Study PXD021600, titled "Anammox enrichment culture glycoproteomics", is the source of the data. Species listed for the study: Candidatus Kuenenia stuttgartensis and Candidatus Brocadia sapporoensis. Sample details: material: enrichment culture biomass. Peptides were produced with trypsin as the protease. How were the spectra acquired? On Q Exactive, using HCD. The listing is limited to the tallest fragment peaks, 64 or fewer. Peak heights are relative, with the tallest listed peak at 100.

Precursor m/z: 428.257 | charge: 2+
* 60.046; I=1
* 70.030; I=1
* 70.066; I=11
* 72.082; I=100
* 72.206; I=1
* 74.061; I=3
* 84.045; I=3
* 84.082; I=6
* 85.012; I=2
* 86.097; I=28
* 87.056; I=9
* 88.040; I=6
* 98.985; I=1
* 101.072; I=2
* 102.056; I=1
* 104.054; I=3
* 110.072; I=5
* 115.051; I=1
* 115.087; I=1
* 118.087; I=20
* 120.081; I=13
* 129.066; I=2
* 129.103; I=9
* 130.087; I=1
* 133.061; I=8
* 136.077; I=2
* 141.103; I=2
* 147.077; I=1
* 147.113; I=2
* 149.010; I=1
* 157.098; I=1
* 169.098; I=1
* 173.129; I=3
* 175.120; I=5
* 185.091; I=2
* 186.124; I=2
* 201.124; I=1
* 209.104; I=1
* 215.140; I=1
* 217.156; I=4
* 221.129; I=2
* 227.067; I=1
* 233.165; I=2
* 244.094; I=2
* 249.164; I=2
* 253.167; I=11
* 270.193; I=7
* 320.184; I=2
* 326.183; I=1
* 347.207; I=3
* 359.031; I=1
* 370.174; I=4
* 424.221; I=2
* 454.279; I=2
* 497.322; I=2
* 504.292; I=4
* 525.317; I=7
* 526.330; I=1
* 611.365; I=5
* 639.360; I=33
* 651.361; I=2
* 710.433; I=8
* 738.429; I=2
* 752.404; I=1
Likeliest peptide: IRPSANVV, 95%
Monoisotopic mass: 854.4974 Da
Share of listed intensity explained: 68%
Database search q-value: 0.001
Neutral mass: 854.499 Da
Peaks accounted for: 72.08 -> immonium V, 639.36 -> b6+, 86.10 -> immonium L/I, 118.09 -> y1+, 253.17 -> b2-NH3+, 70.07 -> immonium P, 87.06 -> immonium N, 710.43 -> a7+, 525.32 -> b5+, 270.19 -> b2+, 611.37 -> a6+, 370.17 -> int. PSAN, 217.16 -> y2+, 454.28 -> b4+, 320.18 -> b6++, 738.43 -> b7+, 497.32 -> a5+, 185.09 -> int. PS, 60.05 -> immonium S, 157.10 -> int. PS-CO